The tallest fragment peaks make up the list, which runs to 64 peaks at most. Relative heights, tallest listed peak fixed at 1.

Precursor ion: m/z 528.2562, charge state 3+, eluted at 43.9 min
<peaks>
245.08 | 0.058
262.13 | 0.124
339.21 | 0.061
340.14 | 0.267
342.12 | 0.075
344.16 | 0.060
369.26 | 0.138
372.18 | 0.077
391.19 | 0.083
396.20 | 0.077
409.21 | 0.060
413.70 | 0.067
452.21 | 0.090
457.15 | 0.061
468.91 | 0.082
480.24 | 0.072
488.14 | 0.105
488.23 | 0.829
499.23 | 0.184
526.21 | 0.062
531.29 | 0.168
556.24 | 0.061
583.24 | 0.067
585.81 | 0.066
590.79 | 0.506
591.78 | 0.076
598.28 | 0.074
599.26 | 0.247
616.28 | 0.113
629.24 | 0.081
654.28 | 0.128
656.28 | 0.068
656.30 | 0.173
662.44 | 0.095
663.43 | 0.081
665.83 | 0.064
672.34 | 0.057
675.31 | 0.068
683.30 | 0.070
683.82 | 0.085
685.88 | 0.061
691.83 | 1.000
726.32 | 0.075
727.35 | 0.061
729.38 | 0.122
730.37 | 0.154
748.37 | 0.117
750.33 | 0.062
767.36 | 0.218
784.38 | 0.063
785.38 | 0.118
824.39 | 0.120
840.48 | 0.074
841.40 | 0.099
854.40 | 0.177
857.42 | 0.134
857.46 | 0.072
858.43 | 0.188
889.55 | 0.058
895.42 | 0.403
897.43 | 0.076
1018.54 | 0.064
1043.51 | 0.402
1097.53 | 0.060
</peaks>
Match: SLAMHWQLQPEDK, probability 0.99
Molecular formula: C70H107N19O21S; Theoretical neutral mass: 1581.7610 Da; Intensity explained: 52%; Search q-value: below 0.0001; Protein: Integrin alpha-6 (ITGA6, P23229); Location: 47-59; Organism: Homo sapiens; Measured neutral mass: 1581.747 Da; Cleavage: one end was not made by the enzyme; Order taken from the database: D12-K13
Annotated peaks: 262.13 y2 | 391.19 y3 | 488.23 y4 | 616.28 y5 | 729.38 y6 | 857.42 y7 | 1043.51 y8 | 590.79 y9(2+) | 656.30 y10(2+) | 691.83 y11(2+) | 748.37 y12(2+) | 726.32 b6 | 854.40 b7 | 598.28 y5-H2O | 599.26 y5-NH3 | 683.30 y11-NH3(2+) | 245.08 ED internal | 340.14 AMH internal | 583.24 MHWQ internal

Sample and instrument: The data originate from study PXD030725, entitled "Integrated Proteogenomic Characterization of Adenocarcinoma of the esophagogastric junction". Organism: Homo sapiens. Sample details: material: esophagogastric junction tissue. Protease: trypsin. The measurements were made on autoflex.